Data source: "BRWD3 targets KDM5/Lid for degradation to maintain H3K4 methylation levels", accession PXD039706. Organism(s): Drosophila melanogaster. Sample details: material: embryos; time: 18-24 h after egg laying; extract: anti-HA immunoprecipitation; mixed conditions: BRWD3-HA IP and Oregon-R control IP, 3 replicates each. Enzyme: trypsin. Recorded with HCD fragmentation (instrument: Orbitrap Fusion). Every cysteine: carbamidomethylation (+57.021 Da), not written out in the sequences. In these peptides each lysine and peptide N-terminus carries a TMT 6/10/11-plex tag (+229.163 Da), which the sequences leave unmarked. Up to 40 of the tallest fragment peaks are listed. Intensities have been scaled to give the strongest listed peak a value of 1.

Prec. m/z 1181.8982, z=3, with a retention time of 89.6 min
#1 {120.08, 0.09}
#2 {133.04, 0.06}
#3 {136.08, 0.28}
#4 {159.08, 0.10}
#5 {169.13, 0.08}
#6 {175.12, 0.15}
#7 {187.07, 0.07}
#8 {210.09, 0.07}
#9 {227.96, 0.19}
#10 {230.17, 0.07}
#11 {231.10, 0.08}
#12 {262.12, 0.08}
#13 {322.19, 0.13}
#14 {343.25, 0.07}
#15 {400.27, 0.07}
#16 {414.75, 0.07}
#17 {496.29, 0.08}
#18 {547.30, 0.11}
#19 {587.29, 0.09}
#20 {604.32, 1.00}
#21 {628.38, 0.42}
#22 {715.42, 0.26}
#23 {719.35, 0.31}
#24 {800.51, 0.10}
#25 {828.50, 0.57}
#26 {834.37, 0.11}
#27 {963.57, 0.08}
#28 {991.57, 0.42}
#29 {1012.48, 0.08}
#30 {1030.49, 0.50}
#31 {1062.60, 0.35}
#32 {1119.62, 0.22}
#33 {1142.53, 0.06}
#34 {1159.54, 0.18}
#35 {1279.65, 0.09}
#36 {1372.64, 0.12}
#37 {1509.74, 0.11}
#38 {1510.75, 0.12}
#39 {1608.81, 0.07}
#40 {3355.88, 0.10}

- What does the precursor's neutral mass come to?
  By the relation M = (m/z − 1.00728) × 3, M is 3542.673 Da.

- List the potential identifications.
  1) LGLDSLYAGCTEVTGEEFNVEPVDDGPGAFR	99%

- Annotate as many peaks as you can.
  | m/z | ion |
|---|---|
| 604.32 | y6 |
| 828.50 | b6 |
| 1030.49 | y10 |
| 628.38 | b4 |
| 991.57 | b7 |
| 1062.60 | b8 |
| 719.35 | y7 |
| 136.08 | Y immonium |
| 715.42 | b5 |
| 1119.62 | b9 |
| 1159.54 | y11 |
| 175.12 | y1 |
| 322.19 | y2 |
| 1372.64 | y13 |
| 1510.75 | b12 iso1 |
| 834.37 | y8 |
| 547.30 | y5 |
| 1509.74 | b12 |
| 800.51 | a6 |
| 159.08 | int(TG) |
| 120.08 | F immonium |
| 1279.65 | b10 |
| 587.29 | y6-NH3 |
| 231.10 | int(TE) |
| 1012.48 | y10-H2O |
| 262.12 | int(FN) |
| 963.57 | a7 |
| 230.17 | tag ion |
| 1608.81 | b13 |
| 400.27 | b2 |
| 187.07 | int(GE) |
| 343.25 | b1 |
| 133.04 | C(cam) immonium |